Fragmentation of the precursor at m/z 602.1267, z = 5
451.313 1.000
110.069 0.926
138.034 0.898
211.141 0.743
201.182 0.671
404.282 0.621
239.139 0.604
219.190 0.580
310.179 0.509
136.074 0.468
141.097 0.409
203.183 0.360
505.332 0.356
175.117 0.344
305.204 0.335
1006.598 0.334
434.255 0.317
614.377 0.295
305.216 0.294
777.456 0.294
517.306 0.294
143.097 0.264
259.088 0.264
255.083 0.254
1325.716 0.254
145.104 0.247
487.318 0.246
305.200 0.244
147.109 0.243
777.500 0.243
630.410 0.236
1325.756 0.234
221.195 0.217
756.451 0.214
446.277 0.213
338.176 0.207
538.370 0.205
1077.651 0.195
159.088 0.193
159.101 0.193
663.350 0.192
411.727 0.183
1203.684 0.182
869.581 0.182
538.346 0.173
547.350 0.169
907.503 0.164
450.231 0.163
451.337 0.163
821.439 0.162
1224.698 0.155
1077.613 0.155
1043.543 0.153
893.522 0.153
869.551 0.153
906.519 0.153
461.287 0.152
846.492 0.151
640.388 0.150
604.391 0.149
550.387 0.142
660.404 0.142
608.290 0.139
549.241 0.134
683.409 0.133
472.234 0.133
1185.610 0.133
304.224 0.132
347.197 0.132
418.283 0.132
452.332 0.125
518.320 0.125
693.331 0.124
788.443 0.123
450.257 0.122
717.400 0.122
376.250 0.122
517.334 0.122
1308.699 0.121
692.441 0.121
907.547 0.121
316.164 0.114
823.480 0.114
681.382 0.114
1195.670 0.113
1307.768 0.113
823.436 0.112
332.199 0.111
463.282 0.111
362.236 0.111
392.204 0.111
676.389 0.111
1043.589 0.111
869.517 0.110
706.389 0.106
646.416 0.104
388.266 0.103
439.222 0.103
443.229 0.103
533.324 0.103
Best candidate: [iTRAQ8plex]-VTPPGLHAFTPATSPANHEFIAVATR
How sure: 0.99
Molecular formula: C130[13C]7H212N37[15N]O38 | Theoretical neutral mass: 3005.6030 Da | Precursor mass error: -2.0 ppm | Share of listed intensity explained: 25% | Backbone bonds with an ion: 16 of 25 | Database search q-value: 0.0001 | Protein: Dipeptidylpeptidase IV N-terminal domain-containing protein (Ahy_A08g038268, A0A445BT13) | Protein positions: 303-328 | Precursor neutral mass: 3005.597 Da | Stretches of unproven order: P3-G5, P11-S14, P15-N17, F20-I21, A24-T25
Matched peaks: 110.069 immonium H; 175.117 y1; 332.199 FIA internal; 347.197 y3; 404.282 b1; 446.277 y4; 487.318 b2-H2O; 505.332 b2; 517.306 y5; 549.241 PANHE internal; 663.350 y12++; 756.451 b5; 777.456 y7; 869.551 b6; 906.519 y8; 1006.598 b7; 1043.543 y9; 1077.651 b8; 1224.698 b9; 1325.716 y12; 1325.756 b10

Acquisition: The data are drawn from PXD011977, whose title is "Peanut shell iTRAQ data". The sample comes from Arachis hypogaea. Conditions of this sample: run type: fraction series; material: shell; extract: high-pH reversed-phase peptide fraction; itraq channels: mixed treatment conditions. The proteins underwent trypsin digestion. The peptides were measured on TripleTOF 5600.